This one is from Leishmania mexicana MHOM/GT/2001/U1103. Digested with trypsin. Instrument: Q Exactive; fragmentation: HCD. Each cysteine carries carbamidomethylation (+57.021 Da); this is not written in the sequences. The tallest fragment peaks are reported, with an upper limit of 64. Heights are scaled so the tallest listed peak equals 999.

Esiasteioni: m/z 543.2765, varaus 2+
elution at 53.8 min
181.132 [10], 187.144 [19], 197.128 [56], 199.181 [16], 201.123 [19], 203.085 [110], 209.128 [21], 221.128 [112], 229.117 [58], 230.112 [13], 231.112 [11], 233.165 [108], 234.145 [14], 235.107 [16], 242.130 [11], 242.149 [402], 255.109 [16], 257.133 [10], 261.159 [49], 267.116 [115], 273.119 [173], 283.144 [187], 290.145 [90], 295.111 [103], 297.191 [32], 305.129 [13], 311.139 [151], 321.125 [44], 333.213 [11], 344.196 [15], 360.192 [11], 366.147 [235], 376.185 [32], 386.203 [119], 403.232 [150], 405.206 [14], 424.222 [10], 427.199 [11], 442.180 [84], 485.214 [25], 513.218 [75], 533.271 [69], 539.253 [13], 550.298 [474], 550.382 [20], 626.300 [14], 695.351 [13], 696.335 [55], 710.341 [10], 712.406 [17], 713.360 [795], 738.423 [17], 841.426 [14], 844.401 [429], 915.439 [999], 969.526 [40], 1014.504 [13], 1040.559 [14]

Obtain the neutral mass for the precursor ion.
M = (m/z − 1.00728) × 2 = 1084.538 Da.

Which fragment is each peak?
290.145: y2, 403.232: y3, 550.298: y4, 713.360: y5, 844.401: y6, 915.439: y7, 1014.504: y8, 242.149: b3, 273.119: y2-NH3, 386.203: y3-NH3, 533.271: y4-NH3, 695.351: y5-H2O, 696.335: y5-NH3, 201.123: internal-ID-CO, 203.085: internal-AM, 229.117: internal-ID, 233.165: internal-FI-CO, 261.159: internal-FI, 267.116: internal-MY-CO, 283.144: internal-YF-CO, 295.111: internal-MY, 311.139: internal-YF, 366.147: internal-AMY, 376.185: internal-FID, 424.222: internal-YFI, 442.180: internal-MYF, 513.218: internal-AMYF, 539.253: internal-YFID

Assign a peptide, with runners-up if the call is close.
{"AVAMYFIDR": "99%"}

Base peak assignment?
The signal at m/z 915.439 corresponds to y7, namely the last 7 residues (AMYFIDR), charge 1+.

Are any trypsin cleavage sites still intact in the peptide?
There are none.